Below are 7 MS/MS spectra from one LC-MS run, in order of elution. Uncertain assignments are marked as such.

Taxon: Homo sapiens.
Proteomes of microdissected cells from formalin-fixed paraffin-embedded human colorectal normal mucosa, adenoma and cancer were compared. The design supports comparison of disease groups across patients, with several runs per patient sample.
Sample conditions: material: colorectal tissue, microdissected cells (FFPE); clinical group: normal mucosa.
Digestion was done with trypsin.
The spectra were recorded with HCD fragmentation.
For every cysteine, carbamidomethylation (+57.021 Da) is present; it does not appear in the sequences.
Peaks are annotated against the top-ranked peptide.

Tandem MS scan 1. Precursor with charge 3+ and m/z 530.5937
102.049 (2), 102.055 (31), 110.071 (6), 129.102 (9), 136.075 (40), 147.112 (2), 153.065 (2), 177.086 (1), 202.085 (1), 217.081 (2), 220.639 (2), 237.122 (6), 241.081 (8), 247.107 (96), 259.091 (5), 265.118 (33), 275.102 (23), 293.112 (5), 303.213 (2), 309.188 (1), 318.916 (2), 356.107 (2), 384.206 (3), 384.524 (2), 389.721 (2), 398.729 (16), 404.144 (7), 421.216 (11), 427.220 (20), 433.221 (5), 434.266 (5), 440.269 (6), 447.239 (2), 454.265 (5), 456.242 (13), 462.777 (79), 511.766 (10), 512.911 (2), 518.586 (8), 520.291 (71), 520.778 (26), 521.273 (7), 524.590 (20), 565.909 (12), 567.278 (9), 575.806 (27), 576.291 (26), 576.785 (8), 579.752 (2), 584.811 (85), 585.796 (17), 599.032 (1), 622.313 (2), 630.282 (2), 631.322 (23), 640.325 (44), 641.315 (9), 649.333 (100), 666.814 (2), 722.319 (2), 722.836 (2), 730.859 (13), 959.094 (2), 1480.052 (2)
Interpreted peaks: y11++ (649.333); y10++ (584.811); y8++ (462.777); y9++ (520.291); y11-H2O++ (640.325); imm Y (136.075); a2+ (265.118); a1+ (102.055); y10-H2O++ (575.806); b2-H2O+ (275.102); precursor-H2O+++ (524.590); y12++ (730.859); y1-H2O+ (129.102); EE-H2O internal (241.081); b3-H2O+ (404.144); y3+ (440.269); imm H (110.071); y8-NH3++ (454.265); b2+ (293.112); EE internal (259.091); y11+++ (433.221); y7++ (434.266); y1+ (147.112); y3++ (220.639); y2+ (303.213)
Potential peptides:
1) EYEEDGARSIHRK (about even, 60%)
2) another sequence or form (about even, 40%)

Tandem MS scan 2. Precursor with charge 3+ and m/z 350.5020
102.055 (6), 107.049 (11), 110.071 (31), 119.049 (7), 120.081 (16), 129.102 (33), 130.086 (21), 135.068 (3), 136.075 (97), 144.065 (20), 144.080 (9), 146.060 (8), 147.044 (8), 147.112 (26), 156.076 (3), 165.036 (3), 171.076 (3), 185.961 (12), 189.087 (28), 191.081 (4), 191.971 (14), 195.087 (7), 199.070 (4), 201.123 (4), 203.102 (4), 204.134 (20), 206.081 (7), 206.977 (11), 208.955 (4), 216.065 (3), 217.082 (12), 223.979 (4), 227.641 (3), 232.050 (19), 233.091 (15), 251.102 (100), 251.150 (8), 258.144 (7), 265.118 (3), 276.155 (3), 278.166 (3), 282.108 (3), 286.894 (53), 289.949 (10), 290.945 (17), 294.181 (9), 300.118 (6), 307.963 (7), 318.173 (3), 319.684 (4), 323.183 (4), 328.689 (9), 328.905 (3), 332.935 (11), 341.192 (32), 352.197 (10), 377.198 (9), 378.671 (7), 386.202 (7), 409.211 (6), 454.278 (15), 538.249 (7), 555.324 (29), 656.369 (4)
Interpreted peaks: a2+ (251.102); imm Y (136.075); y1-H2O+ (129.102); y3+ (341.192); imm H (110.071); y5+ (555.324); DT-CO internal (189.087); y1+ (147.112); y1-NH3+ (130.086); y2+ (204.134); y4+ (454.278); DT internal (217.082); TIH internal (352.197); y6++ (328.689); y7-H2O++ (377.198); IH internal (251.150); HG internal (195.087); y7++ (386.202); y3-H2O+ (323.183); TT internal (203.102); y6+ (656.369); y6-H2O++ (319.684); DT-H2O internal (199.070); y5++ (278.166); y4++ (227.641)
Potential peptides:
1) N[+0.9840]YDTTIHGK (almost certain, 99%)
Monoisotopic mass: 1048.4825 Da
Taxon: Homo sapiens

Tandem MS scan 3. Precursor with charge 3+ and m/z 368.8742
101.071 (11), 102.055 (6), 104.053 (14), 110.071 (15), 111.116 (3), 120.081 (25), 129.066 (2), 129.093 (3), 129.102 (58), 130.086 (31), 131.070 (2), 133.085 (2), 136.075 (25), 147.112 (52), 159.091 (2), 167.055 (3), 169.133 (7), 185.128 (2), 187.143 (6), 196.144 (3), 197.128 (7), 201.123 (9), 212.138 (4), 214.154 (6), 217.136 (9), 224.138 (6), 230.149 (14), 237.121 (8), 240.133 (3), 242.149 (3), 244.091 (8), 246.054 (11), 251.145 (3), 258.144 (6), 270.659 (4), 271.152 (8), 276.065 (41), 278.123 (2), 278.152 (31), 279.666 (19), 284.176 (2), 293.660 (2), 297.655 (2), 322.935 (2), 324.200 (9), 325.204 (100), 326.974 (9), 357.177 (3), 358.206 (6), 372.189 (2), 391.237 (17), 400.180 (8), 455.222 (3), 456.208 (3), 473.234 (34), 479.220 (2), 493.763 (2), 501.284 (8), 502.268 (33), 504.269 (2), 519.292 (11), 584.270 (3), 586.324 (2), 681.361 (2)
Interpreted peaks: y1-H2O+ (129.102); y1+ (147.112); b4+ (473.234); y4-NH3+ (502.268); y2+ (278.152); y1-NH3+ (130.086); y3+ (391.237); b2+ (230.149); imm M (104.053); y4+ (519.292); imm Q (101.071); y4-H2O+ (501.284); b4++ (237.121); b3+ (358.206); b2-H2O+ (212.138); b4-NH3+ (456.208); b4-H2O+ (455.222); QDI internal (357.177); b5+ (586.324); b5++ (293.660); y8-NH3++ (493.763); KQD internal (372.189)
Potential peptides:
1) TKQDIQIMK (almost certain, 99%)
Monoisotopic mass: 1103.6009 Da
Taxon: Homo sapiens

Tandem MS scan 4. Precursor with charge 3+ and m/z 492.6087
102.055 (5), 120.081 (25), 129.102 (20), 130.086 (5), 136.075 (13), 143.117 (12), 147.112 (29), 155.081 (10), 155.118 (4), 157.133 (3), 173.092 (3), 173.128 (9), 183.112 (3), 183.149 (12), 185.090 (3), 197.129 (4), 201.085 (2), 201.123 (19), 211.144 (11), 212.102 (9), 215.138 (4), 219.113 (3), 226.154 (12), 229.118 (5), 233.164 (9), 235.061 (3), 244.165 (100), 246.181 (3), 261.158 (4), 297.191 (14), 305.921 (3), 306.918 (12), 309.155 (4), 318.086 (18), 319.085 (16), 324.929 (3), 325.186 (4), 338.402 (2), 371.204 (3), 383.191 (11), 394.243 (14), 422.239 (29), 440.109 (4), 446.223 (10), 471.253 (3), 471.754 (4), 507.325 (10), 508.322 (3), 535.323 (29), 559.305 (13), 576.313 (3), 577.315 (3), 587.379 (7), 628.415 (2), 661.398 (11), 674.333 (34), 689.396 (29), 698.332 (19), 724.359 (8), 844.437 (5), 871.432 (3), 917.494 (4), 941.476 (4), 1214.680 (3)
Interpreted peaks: y2+ (244.165); y6+ (674.333); b8+ (689.396); b5+ (422.239); b6+ (535.323); y1+ (147.112); y1-H2O+ (129.102); LS internal (201.123); a5+ (394.243); y5+ (559.305); y2-H2O+ (226.154); a2+ (183.149); b2+ (211.144); PGID internal (383.191); a8+ (661.398); a6+ (507.325); PG internal (155.081); y4+ (446.223); LS-CO internal (173.128); PGG internal (212.102); ID internal (229.118); y1-NH3+ (130.086); y8+ (844.437); PPGG internal (309.155); PGGI internal (325.186); LS-H2O internal (183.112); y9++ (471.253)
Potential peptides:
1) LPPGGIPGIDLSDPK (more likely than not, 65%)
2) LPPGGLPGIDLSDPK (less likely, 35%)

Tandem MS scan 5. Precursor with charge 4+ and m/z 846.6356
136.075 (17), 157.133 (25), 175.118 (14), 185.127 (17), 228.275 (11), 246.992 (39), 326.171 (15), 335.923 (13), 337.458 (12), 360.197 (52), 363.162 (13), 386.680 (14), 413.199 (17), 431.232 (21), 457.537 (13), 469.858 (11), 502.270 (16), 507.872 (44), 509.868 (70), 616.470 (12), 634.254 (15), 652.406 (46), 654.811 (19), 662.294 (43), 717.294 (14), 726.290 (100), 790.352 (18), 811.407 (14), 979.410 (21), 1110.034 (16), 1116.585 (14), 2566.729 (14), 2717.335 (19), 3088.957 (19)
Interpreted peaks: y13++ (726.290); y3+ (360.197); y6+ (662.294); a2+ (157.133); y4+ (431.232); b13++ (654.811); y7+ (790.352); SPVE internal (413.199); b2+ (185.127); imm Y (136.075); y5+ (502.270); y11++ (634.254); PVE internal (326.171); y13-H2O++ (717.294); y1+ (175.118)
Potential peptides:
1) AIGYATAADCGRTVLSPVEPSCEGMQCAAGQR (highly likely, 90%)
Monoisotopic mass: 3382.5163 Da
Taxon: Homo sapiens

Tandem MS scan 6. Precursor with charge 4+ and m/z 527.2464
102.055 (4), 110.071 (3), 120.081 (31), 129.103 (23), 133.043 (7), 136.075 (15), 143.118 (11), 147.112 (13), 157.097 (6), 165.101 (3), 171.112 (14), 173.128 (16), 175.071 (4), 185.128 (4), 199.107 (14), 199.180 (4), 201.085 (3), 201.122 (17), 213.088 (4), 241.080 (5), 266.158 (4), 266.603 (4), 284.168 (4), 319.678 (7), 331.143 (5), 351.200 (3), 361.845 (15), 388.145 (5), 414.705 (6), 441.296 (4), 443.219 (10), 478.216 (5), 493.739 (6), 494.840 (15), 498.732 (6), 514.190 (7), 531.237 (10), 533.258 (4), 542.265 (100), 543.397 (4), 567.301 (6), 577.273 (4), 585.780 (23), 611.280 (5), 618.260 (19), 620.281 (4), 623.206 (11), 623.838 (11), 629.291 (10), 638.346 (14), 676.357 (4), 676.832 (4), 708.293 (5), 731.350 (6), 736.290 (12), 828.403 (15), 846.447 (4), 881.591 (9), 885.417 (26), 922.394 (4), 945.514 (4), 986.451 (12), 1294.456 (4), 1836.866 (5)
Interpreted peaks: y10++ (542.265); imm F (120.081); y8+ (885.417); y11++ (585.780); y1-H2O+ (129.103); y5+ (618.260); LS internal (201.122); LS-CO internal (173.128); y7+ (828.403); y10+++ (361.845); PT internal (199.107); GL internal (171.112); y1+ (147.112); b6+ (736.290); b5+ (623.206); GL-CO internal (143.118); y12++ (629.291); y8++ (443.219); y4+ (531.237); imm C(cam) (133.043); y9++ (493.739); y6+ (731.350); y7++ (414.705); b3-H2O+ (388.145); CGL internal (331.143); b2-H2O+ (241.080); SS internal (175.071); y2+ (284.168); y10-H2O++ (533.258); y13-H2O++ (676.832); y12-H2O++ (620.281); a1+ (102.055); y2-H2O+ (266.158); y11-NH3++ (577.273); imm H (110.071)
Potential peptides:
1) EEFCGLLSSPTGPLSSCHK (almost certain, 99%)
Monoisotopic mass: 2104.9558 Da
Taxon: Homo sapiens

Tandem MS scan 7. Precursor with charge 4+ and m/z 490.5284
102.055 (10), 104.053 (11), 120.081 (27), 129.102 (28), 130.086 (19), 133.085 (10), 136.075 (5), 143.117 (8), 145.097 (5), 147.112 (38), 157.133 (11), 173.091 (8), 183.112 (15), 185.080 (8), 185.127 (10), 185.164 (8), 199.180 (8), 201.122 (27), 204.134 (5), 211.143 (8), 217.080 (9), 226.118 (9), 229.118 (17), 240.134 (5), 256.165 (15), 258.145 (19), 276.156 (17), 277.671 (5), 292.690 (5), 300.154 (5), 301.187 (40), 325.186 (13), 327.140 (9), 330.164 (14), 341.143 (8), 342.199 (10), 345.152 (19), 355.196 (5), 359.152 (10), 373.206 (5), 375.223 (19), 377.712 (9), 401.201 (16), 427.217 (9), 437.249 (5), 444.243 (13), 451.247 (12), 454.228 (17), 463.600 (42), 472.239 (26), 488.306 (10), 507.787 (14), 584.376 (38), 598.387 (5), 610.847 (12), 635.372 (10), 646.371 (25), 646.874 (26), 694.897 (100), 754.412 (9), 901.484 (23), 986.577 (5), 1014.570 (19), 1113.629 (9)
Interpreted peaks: y13++ (694.897); y13+++ (463.600); y1+ (147.112); y1-H2O+ (129.102); imm F (120.081); DL-CO internal (201.122); y12++ isotope (646.874); b5+ (472.239); y12++ (646.371); y2-H2O+ (258.145); y1-NH3+ (130.086); y3+ (375.223); y2+ (276.156); b5-H2O+ (454.228); DL internal (229.118); b4+ (401.201); LAA internal (256.165); b3+ (330.164); a5+ (444.243); y11++ (610.847); LA-CO internal (157.133); y5+ (635.372); LA internal (185.127); IVE internal (342.199); imm E (102.055); y4+ (488.306); b2+ (217.080); TA internal (173.091); VPAS internal (355.196); a4+ (373.206); TA-CO internal (145.097); DLA internal (300.154)
Potential peptides:
1) TDLAAVPASRGITAFIVEK (almost certain, 99%)
Monoisotopic mass: 1958.0837 Da
Taxon: Homo sapiens